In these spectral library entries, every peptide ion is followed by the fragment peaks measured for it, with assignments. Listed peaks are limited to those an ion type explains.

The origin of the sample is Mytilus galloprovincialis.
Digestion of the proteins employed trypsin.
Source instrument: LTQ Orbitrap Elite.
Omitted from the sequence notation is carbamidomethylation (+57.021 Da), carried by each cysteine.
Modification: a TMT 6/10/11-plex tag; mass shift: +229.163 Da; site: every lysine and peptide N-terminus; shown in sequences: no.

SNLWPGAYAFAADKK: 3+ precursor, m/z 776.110
120.0806 220 imm(F)
136.0755 326 imm(Y)
155.0816 142 int PG
159.0915 422 imm(W)
226.1187 245 int PGA
230.1698 960 intact tag
317.2014 158 b1
361.1880 118 int AFAA
376.2760 208 y1
403.2493 71 a2
431.2453 650 b2
516.3343 467 a3
544.3295 999 b3
702.4116 360 a4
730.4078 948 b4
733.5339 289 y2
848.5570 217 y3
884.4786 80 b6
919.5961 228 y4
955.5171 289 b7
990.6288 412 y5
1137.7081 262 y6
1208.7478 194 y7
1371.7933 159 y8
1499.8411 82 y10
1593.7732 85 b13
1596.9270 278 y11
1597.9181 316 y11 iso1
Est. probability: 99%